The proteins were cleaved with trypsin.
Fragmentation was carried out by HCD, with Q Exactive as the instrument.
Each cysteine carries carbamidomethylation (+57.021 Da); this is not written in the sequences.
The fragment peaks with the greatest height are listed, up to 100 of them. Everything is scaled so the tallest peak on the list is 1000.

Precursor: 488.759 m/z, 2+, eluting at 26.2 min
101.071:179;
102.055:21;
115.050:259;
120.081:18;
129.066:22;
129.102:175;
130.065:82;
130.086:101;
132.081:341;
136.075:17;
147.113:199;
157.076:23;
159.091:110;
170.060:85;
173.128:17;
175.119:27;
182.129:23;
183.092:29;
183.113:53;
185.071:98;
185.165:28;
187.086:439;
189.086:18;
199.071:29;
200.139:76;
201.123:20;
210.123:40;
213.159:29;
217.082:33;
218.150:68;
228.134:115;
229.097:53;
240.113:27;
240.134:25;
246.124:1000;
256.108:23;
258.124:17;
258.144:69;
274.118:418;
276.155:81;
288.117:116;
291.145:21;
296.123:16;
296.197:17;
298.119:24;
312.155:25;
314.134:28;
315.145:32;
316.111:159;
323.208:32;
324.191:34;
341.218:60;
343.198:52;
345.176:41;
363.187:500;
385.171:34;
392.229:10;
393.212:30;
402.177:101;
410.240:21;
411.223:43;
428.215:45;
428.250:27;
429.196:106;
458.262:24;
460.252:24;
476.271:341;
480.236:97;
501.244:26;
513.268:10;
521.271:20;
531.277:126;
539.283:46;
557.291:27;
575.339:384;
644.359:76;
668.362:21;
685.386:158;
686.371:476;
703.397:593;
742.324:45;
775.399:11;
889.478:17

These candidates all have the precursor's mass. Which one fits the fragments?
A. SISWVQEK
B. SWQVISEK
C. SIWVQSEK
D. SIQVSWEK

Choice B, SWQVISEK. Compare the matched b and y ions: 4 for A, 10 for B, 6 for C and 5 for D.

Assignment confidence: 99%
Ion assignments: 101.071 [imm(Q)], 102.055 [imm(E)], 129.102 [y1-H2O], 130.086 [y1-NH3], 147.113 [y1], 159.091 [imm(W)], 173.128 [IS-CO internal], 183.113 [IS-H2O internal], 185.165 [VI-CO internal], 189.086 [SE-CO internal], 199.071 [SE-H2O internal], 200.139 [QV-CO internal], 201.123 [IS internal], 213.159 [VI internal], 217.082 [SE internal], 228.134 [QV internal], 246.124 [a2], 256.108 [b2-H2O], 258.144 [y2-H2O], 274.118 [b2], 276.155 [y2], 315.145 [WQ internal], 341.218 [QVI internal], 343.198 [y6-H2O++], 345.176 [y3-H2O], 363.187 [y3], 402.177 [b3], 428.250 [QVIS internal], 458.262 [y4-H2O], 476.271 [y4], 501.244 [b4], 575.339 [y5], 685.386 [y6-H2O], 686.371 [y6-NH3], 703.397 [y6], 889.478 [y7]